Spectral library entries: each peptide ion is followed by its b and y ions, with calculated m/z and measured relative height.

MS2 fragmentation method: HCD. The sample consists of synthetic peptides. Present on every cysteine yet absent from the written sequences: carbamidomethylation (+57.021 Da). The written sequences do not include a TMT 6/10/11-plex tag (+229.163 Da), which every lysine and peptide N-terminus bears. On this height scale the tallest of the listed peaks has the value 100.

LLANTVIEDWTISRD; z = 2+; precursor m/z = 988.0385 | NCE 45
290.146 8 y2
343.254 100 b1
377.178 8 y3
456.338 47 b2
490.262 6 y4
527.375 27 b3
591.310 5 y5
641.418 24 b4
742.466 23 b5
760.373 6 y13²⁺
777.389 35 y6
841.534 10 b6
892.416 4 y7
954.619 2 b7
1198.688 3 b9

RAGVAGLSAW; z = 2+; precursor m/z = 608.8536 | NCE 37
205.097 95 y1
276.134 34 y2
342.721 6 b5²⁺
363.166 4 y3
371.232 39 b6²⁺
386.271 9 b1
427.774 45 b7²⁺
471.290 100 b8²⁺
506.809 27 b9²⁺
613.398 12 b4
684.435 9 b5
741.457 51 b6
854.541 30 b7
941.573 36 b8
1012.610 23 b9

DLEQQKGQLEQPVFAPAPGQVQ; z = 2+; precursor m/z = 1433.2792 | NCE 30
246.145 1 y2
345.197 4 b1
374.203 1 y3
528.278 100 y5
587.324 3 b3
599.315 4 y6
696.367 70 y7
715.382 2 b4
767.405 23 y8
843.441 2 b5
878.486 20 b11²⁺
914.473 7 y9
927.012 4 b12²⁺
976.546 18 b13²⁺
1050.080 25 b14²⁺
1085.599 44 b15²⁺
1110.594 14 y11
1134.125 2 b16²⁺
1169.644 34 b17²⁺
1200.699 7 b6
1238.653 3 y12
1246.681 2 b19²⁺
1257.720 1 b7
1310.710 8 b20²⁺
1360.245 12 b21²⁺
1385.779 5 b8
1498.863 5 b9
1627.906 9 b10
1755.964 15 b11
1952.085 5 b13

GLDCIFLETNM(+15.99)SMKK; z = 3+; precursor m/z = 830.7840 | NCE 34
287.192 18 b1
367.270 7 y2²⁺
376.276 78 y1
400.276 18 b2
432.791 32 y3²⁺
476.307 33 y4²⁺
515.303 100 b3
549.824 6 y5²⁺
606.846 7 y6²⁺
657.370 14 y7²⁺
675.333 40 b4
721.891 9 y8²⁺
733.534 18 y2
778.433 8 y9²⁺
788.417 67 b5
851.967 10 y10²⁺
864.574 10 y3
935.486 57 b6
951.606 21 y4
988.525 22 y12²⁺
1048.570 25 b7
1177.612 22 b8

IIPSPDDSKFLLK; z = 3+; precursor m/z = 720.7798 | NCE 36
343.254 53 b1
376.276 13 y1
456.338 56 b2
489.360 8 y2
553.889 4 y5²⁺
597.405 53 y6²⁺
602.444 7 y3
640.423 5 b4
654.918 23 y7²⁺
706.414 6 b9²⁺
749.512 8 y4
760.958 23 y9²⁺
779.948 5 b10²⁺
804.474 8 y10²⁺
836.490 7 b11²⁺
852.503 14 b6
853.000 100 y11²⁺
893.032 5 b12²⁺
909.542 25 y12²⁺
967.530 10 b7
1193.802 2 y6
1520.909 1 y9
1704.994 2 y11

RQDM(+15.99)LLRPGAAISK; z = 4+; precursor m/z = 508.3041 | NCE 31
193.639 2 b1²⁺
232.158 4 y2²⁺
257.669 2 b2²⁺
288.700 3 y3²⁺
315.182 100 b3²⁺
376.276 15 y1
386.892 3 b7³⁺
388.700 3 b4²⁺
436.774 2 y7²⁺
438.250 1 b9³⁺
445.242 2 b5²⁺
461.929 2 b10³⁺
463.308 63 y2
485.608 5 b11³⁺
501.784 2 b6²⁺
514.824 1 y8²⁺
523.303 5 b12³⁺
552.314 2 b13³⁺
571.366 7 y9²⁺
576.392 14 y3
579.834 2 b7²⁺
627.908 9 y10²⁺
629.357 1 b3
647.429 6 y4
701.426 34 y11²⁺
727.909 4 b11²⁺
758.940 1 y12²⁺
784.451 2 b12²⁺
827.967 1 b13²⁺
872.540 5 y7

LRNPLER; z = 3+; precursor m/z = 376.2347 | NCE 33
175.119 83 y1
250.181 83 b2²⁺
257.653 47 y4²⁺
304.162 39 y2
307.203 58 b3²⁺
343.254 22 b1
355.729 16 b4²⁺
392.725 6 y6²⁺
412.271 35 b5²⁺
417.246 42 y3
476.793 47 b6²⁺
499.355 13 b2
514.298 100 y4
628.341 23 y5

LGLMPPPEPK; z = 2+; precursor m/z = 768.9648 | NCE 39
343.254 17 b1
376.276 19 y1
398.742 14 y5²⁺
400.276 42 b2
447.268 7 y6²⁺
473.328 100 y2
513.360 85 b3
602.371 6 y3
644.400 61 b4
699.424 28 y4
741.453 4 b5
796.477 43 y5
893.529 36 y6
1024.570 2 y7
1064.601 2 b8

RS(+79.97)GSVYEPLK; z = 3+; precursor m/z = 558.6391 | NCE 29
245.184 2 y2²⁺
277.138 7 b2²⁺
293.710 34 y3²⁺
305.649 2 b3²⁺
349.165 9 b4²⁺
376.276 33 y1
398.699 12 b5²⁺
480.231 24 b6²⁺
489.360 22 y2
544.752 100 b7²⁺
586.413 82 y3
593.279 5 b8²⁺
649.821 2 b9²⁺
715.455 10 y4
796.392 1 b5
878.518 8 y5
977.587 2 y6
1088.498 4 b7
1121.640 1 y8